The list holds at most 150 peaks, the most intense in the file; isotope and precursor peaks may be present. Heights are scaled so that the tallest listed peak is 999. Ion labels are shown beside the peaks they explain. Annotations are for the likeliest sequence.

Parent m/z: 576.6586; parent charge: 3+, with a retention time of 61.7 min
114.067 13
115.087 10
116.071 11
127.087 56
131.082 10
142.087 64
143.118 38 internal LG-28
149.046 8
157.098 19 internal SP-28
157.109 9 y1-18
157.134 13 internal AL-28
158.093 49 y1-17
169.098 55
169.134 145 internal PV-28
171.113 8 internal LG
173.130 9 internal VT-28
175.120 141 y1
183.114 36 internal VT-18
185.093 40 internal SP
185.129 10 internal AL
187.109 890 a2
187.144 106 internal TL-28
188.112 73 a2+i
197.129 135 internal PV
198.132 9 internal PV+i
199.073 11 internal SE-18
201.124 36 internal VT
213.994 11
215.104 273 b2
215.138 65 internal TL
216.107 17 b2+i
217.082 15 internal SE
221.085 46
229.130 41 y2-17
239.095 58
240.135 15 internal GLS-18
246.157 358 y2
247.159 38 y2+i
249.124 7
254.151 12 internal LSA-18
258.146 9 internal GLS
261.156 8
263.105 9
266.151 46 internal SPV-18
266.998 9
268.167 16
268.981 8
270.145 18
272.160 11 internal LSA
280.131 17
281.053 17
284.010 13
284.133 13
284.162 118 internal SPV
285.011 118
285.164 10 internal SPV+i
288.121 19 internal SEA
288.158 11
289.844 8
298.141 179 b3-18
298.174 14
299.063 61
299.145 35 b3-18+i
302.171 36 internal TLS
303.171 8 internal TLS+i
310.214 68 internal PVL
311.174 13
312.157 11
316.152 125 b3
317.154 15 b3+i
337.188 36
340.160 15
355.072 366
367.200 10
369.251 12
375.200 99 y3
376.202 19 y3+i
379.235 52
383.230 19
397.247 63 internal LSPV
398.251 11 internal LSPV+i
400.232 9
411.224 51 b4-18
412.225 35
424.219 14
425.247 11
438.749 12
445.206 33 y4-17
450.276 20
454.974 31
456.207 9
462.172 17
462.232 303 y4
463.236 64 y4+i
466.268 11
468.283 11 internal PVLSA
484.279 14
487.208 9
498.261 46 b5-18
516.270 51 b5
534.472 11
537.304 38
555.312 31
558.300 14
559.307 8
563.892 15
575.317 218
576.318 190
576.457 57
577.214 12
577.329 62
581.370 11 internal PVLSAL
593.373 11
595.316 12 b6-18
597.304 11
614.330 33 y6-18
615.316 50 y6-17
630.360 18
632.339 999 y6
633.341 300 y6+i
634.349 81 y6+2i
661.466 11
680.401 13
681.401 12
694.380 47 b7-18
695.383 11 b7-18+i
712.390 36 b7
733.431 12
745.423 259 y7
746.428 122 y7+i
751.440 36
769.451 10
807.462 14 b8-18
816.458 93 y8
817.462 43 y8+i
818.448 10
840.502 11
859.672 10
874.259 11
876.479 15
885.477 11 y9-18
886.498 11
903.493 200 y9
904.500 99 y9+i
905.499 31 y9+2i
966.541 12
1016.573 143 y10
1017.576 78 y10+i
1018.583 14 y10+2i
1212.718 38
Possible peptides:
1) DVTLSPVLSALGLSEAR - firm, 99%
Modifications: none | Formula: C75H130N20O26 | Monoisotopic mass: 1726.9465 Da | Precursor mass error: +4.3 ppm | Bond coverage: 12 of 16 | Source protein: 2-phosphoxylose phosphatase 1 (PXYLP1, Q8TE99) | Protein positions: 379-395 | Protein's organism: Homo sapiens | Measured neutral mass: 1726.954 Da | Order not fixed by the main ion series: D1-V2, L4-S5, P6-V7, G12-L13

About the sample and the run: The sample was sourced from Homo sapiens. Dissociation method: HCD.